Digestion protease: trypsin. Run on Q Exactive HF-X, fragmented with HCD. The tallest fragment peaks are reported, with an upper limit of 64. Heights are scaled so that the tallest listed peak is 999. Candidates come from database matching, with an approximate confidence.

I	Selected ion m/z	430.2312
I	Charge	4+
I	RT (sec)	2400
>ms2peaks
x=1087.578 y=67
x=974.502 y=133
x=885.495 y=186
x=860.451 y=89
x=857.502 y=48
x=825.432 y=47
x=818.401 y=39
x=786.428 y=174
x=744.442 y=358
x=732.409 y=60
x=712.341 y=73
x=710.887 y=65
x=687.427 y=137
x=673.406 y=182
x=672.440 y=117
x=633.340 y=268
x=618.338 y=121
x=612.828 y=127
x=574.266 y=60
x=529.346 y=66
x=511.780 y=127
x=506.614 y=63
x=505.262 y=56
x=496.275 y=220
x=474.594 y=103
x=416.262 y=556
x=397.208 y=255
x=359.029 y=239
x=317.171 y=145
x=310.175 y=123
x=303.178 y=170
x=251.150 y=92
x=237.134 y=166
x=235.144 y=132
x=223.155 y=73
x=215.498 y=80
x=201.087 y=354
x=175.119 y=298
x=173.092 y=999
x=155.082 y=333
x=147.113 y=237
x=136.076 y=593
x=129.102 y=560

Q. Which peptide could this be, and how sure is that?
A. AEPPVHLNGAVHVSYK (prob. 99%)

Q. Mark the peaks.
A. y1 147.113, y2 310.175, y3 397.208, y4 496.275, y5 633.340, y5++ 317.171, y6 732.409, y8 860.451, y9 974.502, y10 1087.578, y11++ 612.828, y13++ 710.887, y14+++ 506.614, b2 201.087, y1-H2O 129.102, a2 173.092, int HL-CO 223.155, int VH 237.134, int HL 251.150, int PVHLNG 618.338, immonium Y 136.076